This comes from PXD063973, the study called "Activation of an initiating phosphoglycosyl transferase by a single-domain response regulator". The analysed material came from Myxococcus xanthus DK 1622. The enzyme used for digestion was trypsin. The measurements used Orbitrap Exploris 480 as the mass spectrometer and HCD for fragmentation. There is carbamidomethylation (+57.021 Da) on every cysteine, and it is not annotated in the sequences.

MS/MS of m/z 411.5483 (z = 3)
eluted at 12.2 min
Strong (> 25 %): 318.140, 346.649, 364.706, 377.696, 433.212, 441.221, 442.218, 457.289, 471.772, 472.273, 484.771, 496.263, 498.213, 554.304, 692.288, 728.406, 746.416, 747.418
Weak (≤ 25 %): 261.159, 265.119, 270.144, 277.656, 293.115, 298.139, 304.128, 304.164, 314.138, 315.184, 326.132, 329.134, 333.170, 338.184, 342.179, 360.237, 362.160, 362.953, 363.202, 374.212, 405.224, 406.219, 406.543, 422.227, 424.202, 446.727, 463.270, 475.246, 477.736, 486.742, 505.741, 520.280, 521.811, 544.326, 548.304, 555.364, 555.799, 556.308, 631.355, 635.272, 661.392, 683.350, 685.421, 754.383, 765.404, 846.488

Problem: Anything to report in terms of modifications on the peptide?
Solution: No, there is none to report.

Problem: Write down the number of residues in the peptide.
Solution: Peptide length = 11 residues.

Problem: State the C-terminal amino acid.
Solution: Arginine, written R.

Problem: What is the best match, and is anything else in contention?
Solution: FIEDPSSPGKR
Probability correct: 99%
Alternative assignments: nothing close

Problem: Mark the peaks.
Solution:
360.237: y3 +GKR
457.289: y4 +P
544.326: y5 +S
631.355: y6 +S
728.406: y7 +P
364.706: y7^2
422.227: y8^2 +D
486.742: y9^2 +E
261.159: b2 +FI
477.736: y9-18^2
Apparently also in the isolation window: EGYEAEIHER [z=3] - y2 304.164, y3 441.221, y4 554.304, y5 683.350, y6 754.383